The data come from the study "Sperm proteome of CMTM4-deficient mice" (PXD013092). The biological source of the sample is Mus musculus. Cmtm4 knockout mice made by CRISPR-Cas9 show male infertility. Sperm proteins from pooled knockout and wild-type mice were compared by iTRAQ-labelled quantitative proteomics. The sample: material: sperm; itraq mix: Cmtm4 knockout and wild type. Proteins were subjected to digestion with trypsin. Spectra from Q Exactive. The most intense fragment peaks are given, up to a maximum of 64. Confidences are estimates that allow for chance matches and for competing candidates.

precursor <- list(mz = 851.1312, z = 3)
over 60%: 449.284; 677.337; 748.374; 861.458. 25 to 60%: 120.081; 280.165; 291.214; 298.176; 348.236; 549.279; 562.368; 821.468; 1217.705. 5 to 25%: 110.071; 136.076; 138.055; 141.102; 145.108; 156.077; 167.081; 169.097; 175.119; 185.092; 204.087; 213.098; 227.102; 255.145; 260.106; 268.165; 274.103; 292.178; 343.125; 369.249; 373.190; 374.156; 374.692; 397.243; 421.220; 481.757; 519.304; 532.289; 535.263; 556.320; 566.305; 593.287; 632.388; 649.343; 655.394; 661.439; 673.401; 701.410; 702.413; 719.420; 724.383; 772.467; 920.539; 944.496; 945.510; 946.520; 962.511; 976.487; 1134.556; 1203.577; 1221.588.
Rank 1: (itraq4)-FEQQALTGDSLPSLVC(cam)VITGK(itraq4)
Reliability: near certain, 99%
Modifications: an iTRAQ 4-plex tag on the N-terminus, carbamidomethylation on C16 and an iTRAQ 4-plex tag on K21; Precursor error: +4.3 ppm; Bond coverage: 17 of 20; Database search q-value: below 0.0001; Organism: Mus musculus; Measured neutral mass: 2550.372 Da; Residues the ladder does not order: G8-D9, P12-L14
Assignments: immonium F (120.081), intact tag (145.108), int PS-H2O (167.081), int PS (185.092), int VC(cam) (260.106), int TGD (274.103), int SLP-H2O (280.165), y(1) (291.214), b(1) (292.178), int SLP (298.176), y(2) (348.236), int LVC(cam) (373.190), int PSLV (397.243), b(2) (421.220), y(3) (449.284), b(3) (549.279), y(4) (562.368), a(4) (649.343), y(5) (661.439), b(4) (677.337), b(5) (748.374), y(6) (821.468), b(6) (861.458), y(7) (920.539), b(7)-H2O (944.496), b(7) (962.511), b(9) (1134.556), b(10)-H2O (1203.577), y(10) (1217.705), b(10) (1221.588)